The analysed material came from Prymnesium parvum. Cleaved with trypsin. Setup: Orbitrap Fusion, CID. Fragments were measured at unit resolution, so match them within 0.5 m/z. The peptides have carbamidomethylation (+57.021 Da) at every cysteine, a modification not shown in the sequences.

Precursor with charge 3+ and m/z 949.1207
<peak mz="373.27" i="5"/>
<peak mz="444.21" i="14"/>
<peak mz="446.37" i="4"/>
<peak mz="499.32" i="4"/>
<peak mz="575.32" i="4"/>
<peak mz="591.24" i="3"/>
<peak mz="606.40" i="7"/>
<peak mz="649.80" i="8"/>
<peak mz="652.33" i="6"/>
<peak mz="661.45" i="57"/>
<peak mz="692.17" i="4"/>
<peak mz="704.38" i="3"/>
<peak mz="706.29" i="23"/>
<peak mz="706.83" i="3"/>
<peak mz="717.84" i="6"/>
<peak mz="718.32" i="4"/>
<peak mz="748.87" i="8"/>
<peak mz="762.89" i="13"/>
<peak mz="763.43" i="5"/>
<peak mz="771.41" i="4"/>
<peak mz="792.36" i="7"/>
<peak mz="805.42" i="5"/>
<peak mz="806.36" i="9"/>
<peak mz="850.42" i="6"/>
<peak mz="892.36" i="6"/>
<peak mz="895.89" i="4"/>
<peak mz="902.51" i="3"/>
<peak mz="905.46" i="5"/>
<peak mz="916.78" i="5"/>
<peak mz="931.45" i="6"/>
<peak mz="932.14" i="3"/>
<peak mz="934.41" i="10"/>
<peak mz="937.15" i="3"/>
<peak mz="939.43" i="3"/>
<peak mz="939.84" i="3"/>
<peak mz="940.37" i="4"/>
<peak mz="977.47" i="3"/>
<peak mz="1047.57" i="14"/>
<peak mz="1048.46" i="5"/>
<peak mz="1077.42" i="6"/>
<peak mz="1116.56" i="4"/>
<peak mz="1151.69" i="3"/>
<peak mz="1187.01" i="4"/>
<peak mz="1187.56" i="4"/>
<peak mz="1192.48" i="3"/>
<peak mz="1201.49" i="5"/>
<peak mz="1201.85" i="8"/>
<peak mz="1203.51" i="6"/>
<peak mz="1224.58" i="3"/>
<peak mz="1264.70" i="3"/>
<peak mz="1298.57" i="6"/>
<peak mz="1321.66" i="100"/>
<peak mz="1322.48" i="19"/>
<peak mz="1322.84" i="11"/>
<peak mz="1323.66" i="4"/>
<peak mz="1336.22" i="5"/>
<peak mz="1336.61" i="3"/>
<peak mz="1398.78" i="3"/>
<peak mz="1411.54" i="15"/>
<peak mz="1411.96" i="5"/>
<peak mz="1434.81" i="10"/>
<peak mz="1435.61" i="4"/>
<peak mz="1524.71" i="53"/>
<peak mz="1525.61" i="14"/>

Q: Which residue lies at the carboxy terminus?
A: Arginine [R].

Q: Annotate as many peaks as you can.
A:
446.37	y4
575.32	y5
649.80	b13(2+)
661.45	y12(2+)
704.38	y6
706.29	b14(2+)
717.84	y13(2+)
762.89	b15(2+)
792.36	b9
805.42	y7
892.36	y8
931.45	y9-18
939.43	b10
977.47	b19(2+)
1077.42	y10
1224.58	y11
1298.57	b13
1321.66	y12
1322.48	y12 isotope
1336.22	b26(2+)
1411.54	b14
1434.81	y13
1435.61	y13 isotope
1524.71	b15
1525.61	b15 isotope

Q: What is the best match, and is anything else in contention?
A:
  AAEAHAAGIFDDEIIPFQGSTEETGIR	99%